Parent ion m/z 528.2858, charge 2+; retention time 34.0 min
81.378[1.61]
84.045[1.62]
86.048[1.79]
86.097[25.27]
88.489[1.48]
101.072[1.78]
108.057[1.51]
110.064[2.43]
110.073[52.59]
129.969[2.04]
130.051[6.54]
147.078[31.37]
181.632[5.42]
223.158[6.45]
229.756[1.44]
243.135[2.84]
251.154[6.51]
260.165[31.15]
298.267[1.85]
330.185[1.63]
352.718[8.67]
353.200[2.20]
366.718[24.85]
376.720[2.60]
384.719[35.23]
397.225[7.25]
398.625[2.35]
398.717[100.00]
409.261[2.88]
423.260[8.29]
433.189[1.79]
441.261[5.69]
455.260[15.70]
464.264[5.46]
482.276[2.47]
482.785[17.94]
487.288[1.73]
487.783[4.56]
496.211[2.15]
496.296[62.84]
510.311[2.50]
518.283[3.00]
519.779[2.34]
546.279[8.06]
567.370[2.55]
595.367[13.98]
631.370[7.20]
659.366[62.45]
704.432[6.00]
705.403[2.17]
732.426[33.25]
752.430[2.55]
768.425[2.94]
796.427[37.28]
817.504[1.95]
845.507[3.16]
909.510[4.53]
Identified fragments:
ion	m/z
y1	147.078
y2	260.165
y3	397.225
y4	510.311
y6	752.430
y6++	376.720
b3	433.189
b4	546.279
b5	659.366
b5++	330.185
b6	796.427
b6++	398.717
b7	909.510
b7++	455.260
y1-NH3	130.051
y2-NH3	243.135
b4-CH4SO	482.276
b5-CH4SO	595.367
b6-CH4SO	732.426
b7-CH4SO	845.507
a4	518.283
a5	631.370
a6	768.425
precursor-CH4SO++	496.296
precursor-NH3++	519.779
int. LH-CO	223.158
int. LH	251.154
Imm-E-H2O	84.045
Imm-L/I	86.097
Imm-Q	101.072
Imm-H	110.073
Likeliest peptide: M[Oxidation]REILHIQ, near certain, 99%
PTMs: oxidation on M1
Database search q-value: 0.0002
Residues the ladder does not order: M1-R2

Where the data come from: Species: Arabidopsis thaliana. The protein sample was treated with trypsin for digestion. How were the spectra acquired? On Orbitrap Fusion, using HCD.